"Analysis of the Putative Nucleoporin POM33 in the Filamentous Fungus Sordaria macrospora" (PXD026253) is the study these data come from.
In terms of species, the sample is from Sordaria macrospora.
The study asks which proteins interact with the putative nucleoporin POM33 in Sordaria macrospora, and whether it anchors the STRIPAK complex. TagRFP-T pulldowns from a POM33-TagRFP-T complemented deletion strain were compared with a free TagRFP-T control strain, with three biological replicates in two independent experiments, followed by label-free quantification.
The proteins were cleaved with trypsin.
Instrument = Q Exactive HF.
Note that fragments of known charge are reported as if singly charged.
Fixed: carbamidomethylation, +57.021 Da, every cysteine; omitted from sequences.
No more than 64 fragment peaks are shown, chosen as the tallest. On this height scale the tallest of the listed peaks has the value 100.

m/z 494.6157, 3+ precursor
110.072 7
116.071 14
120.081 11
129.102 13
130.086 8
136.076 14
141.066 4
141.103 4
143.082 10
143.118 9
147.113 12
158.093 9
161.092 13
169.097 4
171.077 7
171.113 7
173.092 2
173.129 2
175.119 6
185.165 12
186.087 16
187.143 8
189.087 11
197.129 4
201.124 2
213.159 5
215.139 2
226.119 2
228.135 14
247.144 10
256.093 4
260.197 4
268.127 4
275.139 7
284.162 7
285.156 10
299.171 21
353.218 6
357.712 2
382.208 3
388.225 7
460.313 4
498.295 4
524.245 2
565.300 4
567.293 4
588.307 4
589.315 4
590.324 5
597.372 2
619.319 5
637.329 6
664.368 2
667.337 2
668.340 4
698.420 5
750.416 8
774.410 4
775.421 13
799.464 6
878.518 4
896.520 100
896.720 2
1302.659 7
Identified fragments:
110.072  immonium H
129.102  y(1)-H2O
130.086  y(1)-NH3
147.113  y(1)
161.092  a(2)
171.077  b(2)-H2O
187.143  y(3)^2
189.087  b(2)
260.197  y(2)
284.162  b(3)-H2O
285.156  int NAV
299.171  int LNA
382.208  int NAVP
460.313  y(4)
498.295  y(9)^2
524.245  int PTTHS
597.372  y(5)
637.329  int PTTHSL
698.420  y(6)
799.464  y(7)
896.520  y(8)
Suggested sequence: STLNAVPTTHSLLK
Match probability: 99%
Mods: none
Molecular formula: C65H112N18O21
Calculated mass: 1480.8249 Da
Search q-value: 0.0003
Protein match: Protein transport protein SEC24 (SMACR_03493, A0A8S8ZGI0)
Residues: 221-234